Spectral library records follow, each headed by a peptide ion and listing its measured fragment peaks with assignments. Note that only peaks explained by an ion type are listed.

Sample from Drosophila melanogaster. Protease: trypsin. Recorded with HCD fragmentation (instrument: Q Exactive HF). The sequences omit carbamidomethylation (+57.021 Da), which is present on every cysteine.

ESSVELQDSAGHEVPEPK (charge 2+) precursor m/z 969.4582
147.11 22 y1
226.15 12 y2-H2O
244.17 100 y2
286.10 22 b3-H2O
304.11 11 b3
355.20 7 y3-H2O
357.18 9 LQD internal
385.17 9 b4-H2O
470.26 82 y4
514.22 12 b5-H2O
532.22 6 b5
698.37 9 y6
892.45 13 y8
960.46 8 prec-H2O++
963.49 11 y9
1165.55 45 y11
1275.60 7 y12-H2O
1276.59 22 y12-NH3
1293.61 30 y12
1369.60 12 b13
1406.69 32 y13
1450.66 8 b14-H2O
1468.65 24 b14
1535.73 22 y14
Certainty: near certain

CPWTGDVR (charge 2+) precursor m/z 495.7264
70.07 32 imm P
72.08 4 imm V
133.04 19 a1
158.09 4 y1-NH3
159.08 1 TG internal
159.09 23 imm W
175.12 12 y1
230.10 8 a2
240.08 7 b2-H2O
256.14 8 PW-CO internal
257.16 2 y2-NH3
258.09 2 b2
274.19 100 y2
284.14 9 PW internal
406.71 4 y7-H2O++
415.71 9 y7++
444.17 14 b3
446.23 11 y4
460.18 1 WTGD internal
486.72 5 prec-H2O++
547.28 36 y5
699.25 5 b6-H2O
715.35 1 y6-H2O
733.36 31 y6
830.41 7 y7
Certainty: near certain

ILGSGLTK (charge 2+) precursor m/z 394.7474
84.08 3 imm K-NH3
86.10 100 imm L/I
129.10 4 y1-H2O
130.09 1 y1-NH3
147.11 5 y1
199.18 26 a2
227.18 4 b2
230.15 2 y2-H2O
248.16 9 y2
258.15 3 LGS internal
315.17 2 LGSG internal
400.26 1 y4-H2O
418.27 2 y4
562.32 15 y6
675.41 3 y7
Certainty: near certain

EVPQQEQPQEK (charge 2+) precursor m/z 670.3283
129.10 9 y1-H2O
147.11 10 y1
197.13 6 VP internal
198.12 7 PQ-CO internal
201.12 38 a2
226.12 59 PQ internal
229.12 11 b2
276.16 8 y2
354.18 9 PQQ internal
498.74 7 y8-H2O++
501.27 74 y4
547.76 29 y9-NH3++
556.27 100 y9++
611.28 12 PQQEQ internal
758.37 23 y6
869.40 14 y7-NH3
886.43 32 y7
1111.54 21 y9
Certainty: near certain